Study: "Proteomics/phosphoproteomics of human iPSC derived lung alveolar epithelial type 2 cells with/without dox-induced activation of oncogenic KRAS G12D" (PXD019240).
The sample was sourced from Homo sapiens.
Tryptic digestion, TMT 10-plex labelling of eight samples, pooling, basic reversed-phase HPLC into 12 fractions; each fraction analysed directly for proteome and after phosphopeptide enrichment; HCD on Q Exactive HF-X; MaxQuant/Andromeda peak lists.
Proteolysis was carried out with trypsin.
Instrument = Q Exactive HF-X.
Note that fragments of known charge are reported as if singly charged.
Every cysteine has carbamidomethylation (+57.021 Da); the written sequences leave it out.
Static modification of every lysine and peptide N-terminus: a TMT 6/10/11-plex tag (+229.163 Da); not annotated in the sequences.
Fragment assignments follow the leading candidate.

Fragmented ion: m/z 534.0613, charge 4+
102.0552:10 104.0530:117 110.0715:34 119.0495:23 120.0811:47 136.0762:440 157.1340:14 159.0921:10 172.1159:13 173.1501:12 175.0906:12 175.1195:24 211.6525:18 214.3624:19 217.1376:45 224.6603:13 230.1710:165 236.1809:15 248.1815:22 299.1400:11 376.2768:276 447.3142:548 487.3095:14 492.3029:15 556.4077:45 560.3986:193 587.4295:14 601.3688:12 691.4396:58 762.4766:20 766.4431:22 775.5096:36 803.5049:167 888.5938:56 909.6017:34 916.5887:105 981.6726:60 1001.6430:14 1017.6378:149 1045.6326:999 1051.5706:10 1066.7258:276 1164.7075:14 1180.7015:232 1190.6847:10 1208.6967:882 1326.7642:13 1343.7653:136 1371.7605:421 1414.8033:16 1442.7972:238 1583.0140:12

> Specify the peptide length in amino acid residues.
Peptide length = 12 residues.

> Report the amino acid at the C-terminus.
The residue is lysine (K).

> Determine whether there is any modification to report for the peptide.
No, none to report.

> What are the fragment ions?
102.06	E immonium
104.05	M immonium
136.08	Y immonium
230.17	cleaved tag
376.28	y1
447.31	y2
560.40	y3
587.43	b1
691.44	y4
762.48	y5
775.51	a3
803.50	b3
888.59	a4
916.59	b4
1017.64	a5
1045.63	b5
1180.70	a6
1190.68	b6-H2O
1208.70	b6
1343.77	a7
1371.76	b7
1414.80	a8
1442.80	b8

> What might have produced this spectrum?
KSEIEYYAMLAK
Estimated confidence: almost certain

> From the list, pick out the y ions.
y1, y2, y3, y4 and y5.

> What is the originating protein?
Large ribosomal subunit protein eL30 (RPL30, P62888), residues 57 to 68.

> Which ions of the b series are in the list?
b1, b3, b4, b5, b6, b7 and b8.